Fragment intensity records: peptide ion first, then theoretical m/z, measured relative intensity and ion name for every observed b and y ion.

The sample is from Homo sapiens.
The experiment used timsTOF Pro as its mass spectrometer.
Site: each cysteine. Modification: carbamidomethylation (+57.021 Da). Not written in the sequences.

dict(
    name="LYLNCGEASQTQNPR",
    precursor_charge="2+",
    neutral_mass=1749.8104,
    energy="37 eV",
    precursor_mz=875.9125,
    peakList=[(272.172, 89, "y2"), (277.155, 42, "b2"), (386.215, 100, "y3"), (390.239, 23, "b3"), (504.282, 79, "b4"), (514.273, 67, "y4"), (615.321, 82, "y5"), (664.312, 78, "b5"), (743.379, 57, "y6"), (830.411, 34, "y7"), (901.449, 85, "y8"), (1030.491, 25, "y9"), (1087.513, 47, "y10"), (1247.543, 78, "y11"), (1361.586, 28, "y12"), (1474.670, 53, "y13")]
)

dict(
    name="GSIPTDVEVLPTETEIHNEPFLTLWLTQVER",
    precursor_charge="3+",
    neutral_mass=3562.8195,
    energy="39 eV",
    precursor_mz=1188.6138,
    peakList=[(531.289, 100, "y4"), (632.336, 46, "y5"), (670.341, 50, "b7"), (799.383, 29, "b8"), (898.452, 86, "b9"), (1011.536, 32, "b10"), (1145.631, 53, "y9"), (1178.103, 68, "y19(2+)"), (1277.153, 44, "y21(2+)")]
)

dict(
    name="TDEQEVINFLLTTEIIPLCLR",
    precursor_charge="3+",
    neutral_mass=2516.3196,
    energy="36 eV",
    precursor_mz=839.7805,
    peakList=[(346.124, 96, "b3"), (474.183, 35, "b4"), (603.226, 34, "b5"), (658.370, 100, "y5"), (702.294, 44, "b6"), (771.455, 72, "y6"), (815.378, 29, "b7"), (884.539, 33, "y7"), (929.421, 15, "b8"), (1013.581, 43, "y8"), (1076.490, 31, "b9"), (1114.629, 41, "y9"), (1189.573, 36, "b10"), (1215.677, 40, "y10")]
)

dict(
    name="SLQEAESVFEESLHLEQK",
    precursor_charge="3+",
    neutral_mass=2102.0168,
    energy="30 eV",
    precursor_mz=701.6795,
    peakList=[(329.182, 94, "b3"), (458.225, 65, "b4"), (823.407, 66, "y14(2+)"), (887.928, 62, "y15(2+)"), (951.958, 100, "y16(2+)")]
)

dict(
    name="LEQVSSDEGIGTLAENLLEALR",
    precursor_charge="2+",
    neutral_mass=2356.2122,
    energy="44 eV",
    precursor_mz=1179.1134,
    peakList=[(288.203, 42, "y2"), (470.261, 42, "b4"), (557.293, 78, "b5"), (714.451, 39, "y6"), (759.352, 16, "b7"), (828.494, 31, "y7"), (888.395, 100, "b8"), (957.536, 50, "y8"), (1028.573, 51, "y9"), (1058.500, 46, "b10"), (1115.521, 27, "b11"), (1141.658, 13, "y10"), (1242.705, 19, "y11"), (1299.727, 34, "y12"), (1400.690, 39, "b14")]
)

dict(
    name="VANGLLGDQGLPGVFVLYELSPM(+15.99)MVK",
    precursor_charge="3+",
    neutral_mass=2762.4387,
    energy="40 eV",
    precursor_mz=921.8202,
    peakList=[(246.181, 100, "y2"), (455.261, 24, "b5"), (613.812, 81, "y10(2+)"), (621.310, 41, "y5"), (708.342, 64, "y6"), (821.426, 40, "y7"), (925.474, 61, "b10"), (950.469, 83, "y8"), (1038.558, 50, "b11")]
)

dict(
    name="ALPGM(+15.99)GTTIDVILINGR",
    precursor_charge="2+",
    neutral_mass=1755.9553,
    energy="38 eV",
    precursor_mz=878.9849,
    peakList=[(282.181, 49, "b3"), (339.203, 49, "b4"), (346.183, 69, "y3"), (459.267, 34, "y4"), (486.238, 66, "b5"), (543.260, 50, "b6"), (572.352, 42, "y5"), (644.307, 38, "b7"), (685.436, 100, "y6"), (745.355, 45, "b8"), (784.504, 30, "y7"), (858.439, 10, "b9"), (899.531, 6, "y8"), (1012.615, 35, "y9"), (1113.663, 66, "y10"), (1271.732, 44, "y12"), (1525.829, 18, "b15")]
)

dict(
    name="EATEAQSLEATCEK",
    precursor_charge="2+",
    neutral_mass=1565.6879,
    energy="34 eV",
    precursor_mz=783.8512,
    peakList=[(302.135, 73, "b3"), (436.186, 6, "y3"), (502.214, 85, "b5"), (537.234, 69, "y4"), (608.271, 48, "y5"), (630.273, 100, "b6"), (717.305, 25, "b7"), (737.313, 49, "y6"), (850.398, 41, "y7"), (937.430, 29, "y8"), (1030.469, 38, "b10"), (1065.488, 52, "y9"), (1131.516, 33, "b11")]
)

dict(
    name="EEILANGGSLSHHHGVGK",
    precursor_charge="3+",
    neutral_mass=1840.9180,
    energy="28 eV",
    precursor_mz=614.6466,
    peakList=[(259.092, 19, "b2"), (360.224, 44, "y4"), (372.177, 25, "b3"), (486.262, 11, "y9(2+)"), (497.283, 47, "y5"), (558.289, 25, "y11(2+)"), (586.800, 30, "y12(2+)"), (634.342, 35, "y6"), (643.821, 78, "y13(2+)"), (670.341, 34, "b6"), (679.340, 100, "y14(2+)"), (727.362, 29, "b7"), (735.882, 92, "y15(2+)"), (771.401, 27, "y7"), (792.424, 30, "y16(2+)"), (858.433, 49, "y8"), (971.517, 29, "y9"), (1357.672, 3, "y14")]
)

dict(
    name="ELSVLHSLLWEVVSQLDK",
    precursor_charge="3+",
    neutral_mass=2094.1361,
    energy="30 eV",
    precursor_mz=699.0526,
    peakList=[(375.224, 78, "y3"), (589.832, 63, "b10(2+)"), (590.314, 87, "y5"), (689.383, 62, "y6"), (703.888, 49, "b12(2+)"), (766.409, 35, "b7"), (788.451, 100, "y7"), (917.494, 30, "y8"), (917.509, 14, "b16(2+)"), (927.012, 49, "y16(2+)"), (992.578, 53, "b9"), (1103.573, 42, "y9"), (1178.657, 44, "b10")]
)